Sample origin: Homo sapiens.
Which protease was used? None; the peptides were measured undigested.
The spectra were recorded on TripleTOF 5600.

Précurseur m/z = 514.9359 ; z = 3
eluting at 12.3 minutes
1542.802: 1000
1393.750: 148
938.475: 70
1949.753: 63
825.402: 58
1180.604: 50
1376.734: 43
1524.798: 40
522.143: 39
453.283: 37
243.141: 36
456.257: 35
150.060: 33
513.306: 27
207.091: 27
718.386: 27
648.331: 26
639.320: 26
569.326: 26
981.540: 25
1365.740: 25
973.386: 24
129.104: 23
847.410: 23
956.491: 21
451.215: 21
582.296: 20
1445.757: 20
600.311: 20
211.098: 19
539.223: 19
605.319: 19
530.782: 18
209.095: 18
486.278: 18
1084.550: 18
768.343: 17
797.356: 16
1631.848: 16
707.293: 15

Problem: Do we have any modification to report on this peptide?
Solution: Modifications to report: none.

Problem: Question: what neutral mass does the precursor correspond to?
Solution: By the relation M = (m/z − 1.00728) × 3, M is 1541.786 Da.

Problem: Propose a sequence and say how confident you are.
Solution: PLKNQDEINKNVM
Confidence: 0.99

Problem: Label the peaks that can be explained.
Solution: y1 = 150.060 | y5 = 605.319 | y6 = 718.386 | y7 = 847.410 | y12 = 1445.757 | b4 = 453.283 | b7 = 825.402 | b8 = 938.475 | b10 = 1180.604 | b12 = 1393.750 | b10-NH3²⁺ = 582.296 | b11-NH3²⁺ = 639.320 | b12-NH3 = 1376.734 | a12 = 1365.740 | p = 1542.802 | int. NKNV = 456.257

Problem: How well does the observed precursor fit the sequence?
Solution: theoretical_mz=514.9363; error=-0.8 ppm.

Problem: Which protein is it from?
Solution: Protein TFG (TFG, Q92734), residues 170 to 182.

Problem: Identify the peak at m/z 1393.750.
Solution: The signal at m/z 1393.750 corresponds to b12, namely the first 12 residues (PLKNQDEINKNV), charge 1+.